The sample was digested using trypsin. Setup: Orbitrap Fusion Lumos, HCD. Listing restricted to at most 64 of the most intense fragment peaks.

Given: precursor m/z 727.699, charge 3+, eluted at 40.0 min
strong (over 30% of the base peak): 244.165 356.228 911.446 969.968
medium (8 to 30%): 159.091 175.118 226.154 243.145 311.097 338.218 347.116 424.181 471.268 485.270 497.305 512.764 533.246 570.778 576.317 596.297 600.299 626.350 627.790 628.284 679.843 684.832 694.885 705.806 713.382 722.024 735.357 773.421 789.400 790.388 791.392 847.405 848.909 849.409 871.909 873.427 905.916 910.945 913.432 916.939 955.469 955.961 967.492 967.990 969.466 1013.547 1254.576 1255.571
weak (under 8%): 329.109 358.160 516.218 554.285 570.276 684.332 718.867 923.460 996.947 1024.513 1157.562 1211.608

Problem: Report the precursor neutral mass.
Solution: It is 2180.075 Da, since (m/z − 1.00728) × 3 gives that value.

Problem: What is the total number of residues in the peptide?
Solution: Number of residues: 20.

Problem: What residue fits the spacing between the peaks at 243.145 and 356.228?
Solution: Observed difference: 113.083. Matching residue: leucine or isoleucine (L/I). Residue mass: 113.084.

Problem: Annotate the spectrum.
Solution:
ion	m/z
y2-H2O+	226.154
b3+	243.145
y2+	244.165
b4-H2O+	338.218
b4+	356.228
int LEN(deam)	358.160
b5+	485.270
y5+	497.305
y9++	512.764
y10++	570.276
b11-NH3++	570.778
b6+	600.299
y6+	626.350
y11++	627.790
y12++	684.332
y12++ M+1	684.832
b7+	713.382
precursor-NH3+++	722.024
y7+	773.421
y14++	791.392
y15++	848.909
y15++ M+1	849.409
y16++	913.432
b18++	969.466
y17++	969.968
y9+	1024.513
b11+	1157.562
y11+	1254.576
y11+ M+1	1255.571

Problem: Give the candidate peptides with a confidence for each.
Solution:
#1 GGKLEN(deam)LTLDDNHFEGPVPK 99%

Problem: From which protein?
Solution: MDIS1-interacting receptor like kinase 2 (MIK2, Q8VZG8), residues 405 to 424 (shared; other genes: 4).

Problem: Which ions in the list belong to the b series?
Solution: b3, b4, b5, b6, b7, b11 and b18.

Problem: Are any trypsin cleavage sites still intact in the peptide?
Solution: 1 skipped, after K3.